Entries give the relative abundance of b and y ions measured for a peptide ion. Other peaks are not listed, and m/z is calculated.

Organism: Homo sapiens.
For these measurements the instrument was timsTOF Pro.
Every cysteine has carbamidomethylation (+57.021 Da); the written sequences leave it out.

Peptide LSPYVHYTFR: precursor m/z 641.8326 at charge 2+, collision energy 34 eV
298.176 63 b3
322.187 17 y2
423.235 32 y3
461.239 34 b4
560.308 28 b5
586.298 79 y4
723.357 100 y5
822.426 81 y6
985.489 28 y7
1082.542 14 y8
1169.574 18 y9

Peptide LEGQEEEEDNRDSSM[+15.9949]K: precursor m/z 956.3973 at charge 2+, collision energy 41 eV
468.212 42 y4
557.257 100 b5
686.299 59 b6
853.383 72 y7
968.410 17 y8
1444.582 34 b12

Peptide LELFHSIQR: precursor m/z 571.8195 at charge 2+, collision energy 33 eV
243.134 64 b2
303.178 9 y2
356.218 42 b3
416.262 22 y3
503.286 82 b4
503.294 97 y4
640.345 57 b5
640.353 100 y5
787.421 43 y6
840.461 15 b7
900.505 44 y7
1029.548 21 y8

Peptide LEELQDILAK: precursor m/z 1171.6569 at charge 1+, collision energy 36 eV
372.177 66 b3
444.318 30 y4
728.346 47 b6
841.430 100 b7
954.514 93 b8
1025.551 27 b9

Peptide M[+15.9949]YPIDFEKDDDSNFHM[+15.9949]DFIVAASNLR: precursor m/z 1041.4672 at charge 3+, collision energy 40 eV
408.159 46 b3
489.278 46 y4
521.243 28 b4
560.315 100 y5
631.352 38 y6
636.270 18 b5
730.421 64 y7
843.505 41 y8
869.422 65 y15++
912.381 18 b7
935.883 73 b15++
1009.401 51 b16++
1040.476 69 b8
1041.963 36 y18++
1105.600 39 y10
1140.448 43 b18++
1155.503 19 b9
1244.066 32 y21++
1282.043 46 b21++
1389.694 9 y12
1406.648 38 y24++

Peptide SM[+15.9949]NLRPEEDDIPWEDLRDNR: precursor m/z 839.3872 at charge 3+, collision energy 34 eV
235.075 84 b2
289.162 64 y2
337.191 88 y5++
349.118 36 b3
404.189 84 y3
422.703 64 b7++
600.791 70 y9++
618.303 53 b5
657.333 46 y10++
673.374 35 y5
714.847 73 y11++
715.356 55 b6
772.360 53 y12++
901.403 71 y14++
949.929 46 y15++
1056.986 45 b17++
1114.500 77 b18++
1141.543 57 y18++
1200.576 55 y9
1203.495 100 b10

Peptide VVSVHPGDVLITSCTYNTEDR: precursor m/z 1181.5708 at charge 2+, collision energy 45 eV
286.176 92 b3
522.303 90 b5
634.279 89 y5
791.405 100 b8
797.342 23 y6
890.473 39 b9
1003.557 46 b10
1058.421 38 y8
1116.641 77 b11
1145.453 80 y9
1246.500 51 y10
1359.584 34 y11

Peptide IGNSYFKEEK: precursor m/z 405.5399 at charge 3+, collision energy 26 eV
276.155 40 y2
405.198 29 y3
405.711 59 b7++
465.732 35 y7++
470.232 49 b8++
533.293 100 y4
551.264 53 y9++
680.361 70 y5
682.320 7 b6
843.425 40 y6
930.457 38 y7

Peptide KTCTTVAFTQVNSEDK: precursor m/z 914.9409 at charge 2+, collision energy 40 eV
262.140 57 y2
390.181 34 b3
391.182 15 y3
478.214 100 y4
491.228 41 b4
592.257 59 y5
592.276 21 b5
691.326 36 y6
691.344 70 b6
762.381 46 b7
819.384 17 y7
909.450 29 b8
920.432 17 y8
1010.498 34 b9
1067.500 16 y9
1138.537 28 y10
1138.556 28 b10
1237.606 27 y11
1237.625 36 b11
1338.654 22 y12
1438.699 8 b13
1567.742 7 b14
1599.732 36 y14

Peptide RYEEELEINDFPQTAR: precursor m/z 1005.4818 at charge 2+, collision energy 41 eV
449.214 38 b3
719.383 100 y6
949.426 9 b7
1061.537 15 y9
1291.580 29 b10
1438.649 18 b11

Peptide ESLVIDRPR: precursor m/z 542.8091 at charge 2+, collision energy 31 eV
272.172 40 y2
330.166 68 b3
428.273 65 y3
429.234 58 b4
542.318 75 b5
543.300 47 y4
656.384 57 y5
755.452 23 y6
813.446 100 b7

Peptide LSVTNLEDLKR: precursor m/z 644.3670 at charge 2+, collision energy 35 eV
303.214 62 y2
401.239 82 b4
416.298 65 y3
531.325 57 y4
628.366 23 b6
660.367 95 y5
773.452 65 y6
887.495 100 y7
985.520 41 b9
988.542 49 y8
1087.611 50 y9
1174.643 24 y10

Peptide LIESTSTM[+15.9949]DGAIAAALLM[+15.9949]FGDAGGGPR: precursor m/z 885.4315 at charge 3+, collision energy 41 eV
227.175 53 b2
329.193 25 y3
356.218 18 b3
386.215 48 y4
443.236 56 y5
443.250 30 b4
514.273 40 y6
544.298 32 b5
603.800 35 y12++
629.300 38 y7
631.330 14 b6
639.319 57 y13++
686.322 100 y8
710.356 44 y15++
833.390 77 y9
980.425 23 y10
1012.482 21 y21++
1051.461 43 b10
1093.510 45 y11
1122.498 22 b11
1206.594 21 y12
1214.560 18 y25++
1235.582 16 b12
1277.631 7 y13
1306.620 20 b13
1561.778 42 b16

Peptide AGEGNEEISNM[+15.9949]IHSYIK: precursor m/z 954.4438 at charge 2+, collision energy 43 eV
315.130 91 b4
423.260 89 y3
510.292 100 y4
558.215 80 b6
647.351 54 y5
687.258 62 b7
800.342 45 b8
1021.514 40 y8
1108.546 20 y9